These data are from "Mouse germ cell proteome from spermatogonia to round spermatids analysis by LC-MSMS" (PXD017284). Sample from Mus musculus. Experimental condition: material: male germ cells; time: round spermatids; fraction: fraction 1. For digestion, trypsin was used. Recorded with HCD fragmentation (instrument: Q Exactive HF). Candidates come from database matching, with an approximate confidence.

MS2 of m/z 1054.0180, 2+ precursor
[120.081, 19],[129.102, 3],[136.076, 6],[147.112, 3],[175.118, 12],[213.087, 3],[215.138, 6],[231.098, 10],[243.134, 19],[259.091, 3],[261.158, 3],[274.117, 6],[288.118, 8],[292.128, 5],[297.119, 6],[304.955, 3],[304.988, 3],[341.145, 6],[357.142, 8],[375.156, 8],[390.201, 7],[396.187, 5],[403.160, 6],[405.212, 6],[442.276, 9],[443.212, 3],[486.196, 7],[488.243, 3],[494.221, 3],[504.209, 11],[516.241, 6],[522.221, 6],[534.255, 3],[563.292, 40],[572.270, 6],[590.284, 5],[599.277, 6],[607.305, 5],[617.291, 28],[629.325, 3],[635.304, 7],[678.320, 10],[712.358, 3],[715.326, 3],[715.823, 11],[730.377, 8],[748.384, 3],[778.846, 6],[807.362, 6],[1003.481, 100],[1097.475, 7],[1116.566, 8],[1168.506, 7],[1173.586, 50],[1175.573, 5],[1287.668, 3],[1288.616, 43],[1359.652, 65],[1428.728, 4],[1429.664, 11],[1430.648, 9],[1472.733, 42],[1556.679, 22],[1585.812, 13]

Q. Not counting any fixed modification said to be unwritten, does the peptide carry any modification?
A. No, none.

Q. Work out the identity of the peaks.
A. 175.12 is y1 +R, 563.29 is y5, 678.32 is y6 +D, 807.36 is y7 +E, 1003.48 is y9 +PV, 1116.57 is y10 +L, 1173.59 is y11 +G, 1288.62 is y12 +D, 1359.65 is y13 +A, 1472.73 is y14 +L, 1585.81 is y15 +L, 231.10 is b2 +TE, 288.12 is b3 +G, 522.22 is b5 +SF, 635.30 is b6 +L, 748.38 is b7 +L, 213.09 is b2-18, 357.14 is b4-18, 504.21 is b5-18, 617.29 is b6-18, 730.38 is b7-18, 494.22 is a5, 607.31 is a6, 261.16 is internal FL, 274.12 is internal GSF-18, 292.13 is internal GSF, 405.21 is internal GSFL, 120.08 is F immonium

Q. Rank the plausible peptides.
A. TEGSFLLADGLPVEDSGPFR
Conf.: 0.99

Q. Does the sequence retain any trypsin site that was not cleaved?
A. No site was missed.